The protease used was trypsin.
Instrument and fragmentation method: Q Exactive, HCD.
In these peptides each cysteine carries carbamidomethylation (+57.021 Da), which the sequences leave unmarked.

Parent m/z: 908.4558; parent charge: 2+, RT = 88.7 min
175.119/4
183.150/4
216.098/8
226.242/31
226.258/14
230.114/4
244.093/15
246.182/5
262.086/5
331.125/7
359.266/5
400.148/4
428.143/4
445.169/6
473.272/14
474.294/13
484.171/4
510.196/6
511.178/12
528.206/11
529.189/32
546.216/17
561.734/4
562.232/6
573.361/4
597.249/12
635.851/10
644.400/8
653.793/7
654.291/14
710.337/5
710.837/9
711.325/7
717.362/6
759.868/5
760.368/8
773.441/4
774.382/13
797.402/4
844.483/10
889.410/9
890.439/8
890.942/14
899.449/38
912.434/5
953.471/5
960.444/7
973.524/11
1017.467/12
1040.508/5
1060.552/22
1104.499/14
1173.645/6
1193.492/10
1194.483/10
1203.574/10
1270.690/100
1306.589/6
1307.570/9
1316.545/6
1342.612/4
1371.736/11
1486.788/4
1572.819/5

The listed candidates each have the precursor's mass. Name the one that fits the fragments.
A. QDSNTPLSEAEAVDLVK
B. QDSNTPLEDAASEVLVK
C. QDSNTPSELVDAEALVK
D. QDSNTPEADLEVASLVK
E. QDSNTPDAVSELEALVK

A, namely QDSNTPLSEAEAVDLVK.

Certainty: very high, 99%
Annotation:
  246.18 y2
  359.27 y3
  474.29 y4
  573.36 y5
  644.40 y6
  773.44 y7
  844.48 y8
  973.52 y9
  1060.55 y10
  1173.65 y11
  1270.69 y12
  635.85 y12^2+
  1371.74 y13
  1572.82 y15
  244.09 b2
  331.13 b3
  445.17 b4
  546.22 b5
  1342.61 b13
  428.14 b4-NH3
  528.21 b5-H2O
  529.19 b5-NH3
  216.10 a2
  899.45 parent-H2O^2+